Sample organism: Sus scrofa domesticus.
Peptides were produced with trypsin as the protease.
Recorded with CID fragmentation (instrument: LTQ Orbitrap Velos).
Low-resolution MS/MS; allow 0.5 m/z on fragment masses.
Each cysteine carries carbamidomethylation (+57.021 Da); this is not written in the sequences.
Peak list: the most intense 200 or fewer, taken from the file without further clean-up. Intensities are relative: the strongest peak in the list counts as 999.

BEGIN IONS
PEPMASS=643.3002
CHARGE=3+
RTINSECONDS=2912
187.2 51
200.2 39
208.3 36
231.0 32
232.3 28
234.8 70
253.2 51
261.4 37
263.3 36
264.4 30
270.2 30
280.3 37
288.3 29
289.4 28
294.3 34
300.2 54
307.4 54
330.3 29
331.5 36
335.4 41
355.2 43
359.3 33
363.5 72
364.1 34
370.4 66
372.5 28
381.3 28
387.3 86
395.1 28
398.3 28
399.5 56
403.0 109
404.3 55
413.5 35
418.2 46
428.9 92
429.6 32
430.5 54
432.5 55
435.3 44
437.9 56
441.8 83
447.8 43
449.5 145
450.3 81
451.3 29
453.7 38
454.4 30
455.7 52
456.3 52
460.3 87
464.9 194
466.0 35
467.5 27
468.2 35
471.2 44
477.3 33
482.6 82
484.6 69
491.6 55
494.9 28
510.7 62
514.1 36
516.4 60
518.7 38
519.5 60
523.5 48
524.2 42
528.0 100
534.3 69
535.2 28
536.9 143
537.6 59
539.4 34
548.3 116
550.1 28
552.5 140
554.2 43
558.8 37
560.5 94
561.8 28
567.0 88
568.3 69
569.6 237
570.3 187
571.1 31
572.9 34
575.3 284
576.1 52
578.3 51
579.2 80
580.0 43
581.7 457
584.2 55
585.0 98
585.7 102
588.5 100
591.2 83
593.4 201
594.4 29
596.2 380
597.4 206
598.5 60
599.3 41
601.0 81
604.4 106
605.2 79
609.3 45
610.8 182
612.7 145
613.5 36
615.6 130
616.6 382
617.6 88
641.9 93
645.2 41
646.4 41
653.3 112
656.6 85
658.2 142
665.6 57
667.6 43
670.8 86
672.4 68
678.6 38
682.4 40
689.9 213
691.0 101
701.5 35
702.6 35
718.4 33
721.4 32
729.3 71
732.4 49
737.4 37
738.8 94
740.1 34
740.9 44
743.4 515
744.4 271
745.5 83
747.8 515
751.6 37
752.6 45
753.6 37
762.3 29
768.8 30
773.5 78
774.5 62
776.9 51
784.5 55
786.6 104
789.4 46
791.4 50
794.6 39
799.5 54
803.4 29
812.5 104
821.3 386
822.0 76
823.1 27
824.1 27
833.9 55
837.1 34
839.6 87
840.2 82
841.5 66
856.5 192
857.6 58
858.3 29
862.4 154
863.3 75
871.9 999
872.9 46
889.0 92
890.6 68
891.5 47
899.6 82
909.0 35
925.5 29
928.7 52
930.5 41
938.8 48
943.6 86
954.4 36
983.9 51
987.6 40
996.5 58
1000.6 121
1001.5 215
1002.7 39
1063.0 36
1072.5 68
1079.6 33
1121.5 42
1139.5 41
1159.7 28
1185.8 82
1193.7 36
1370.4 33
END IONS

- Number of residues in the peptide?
  Length: 17 residues.

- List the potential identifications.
  GETM[Oxidation]DLQHGSLFFNTSK (confidence 0.99)

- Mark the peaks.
  187.2 (b2), 335.4 (y3), 428.9 (y7²⁺), 435.3 (b4), 449.5 (y4), 464.9 (b8²⁺), 528.0 (b10-H2O²⁺), 536.9 (b10²⁺), 560.5 (y10-H2O²⁺), 569.6 (y10²⁺), 581.7 (y15³⁺), 593.4 (b11²⁺), 596.2 (y5), 689.9 (y12²⁺), 743.4 (y6), 744.4 (y6+i), 747.8 (y13²⁺), 791.4 (b7), 821.3 (y14²⁺), 856.5 (y7), 857.6 (y7+i), 943.6 (y8), 1000.6 (y9), 1072.5 (b10), 1185.8 (b11)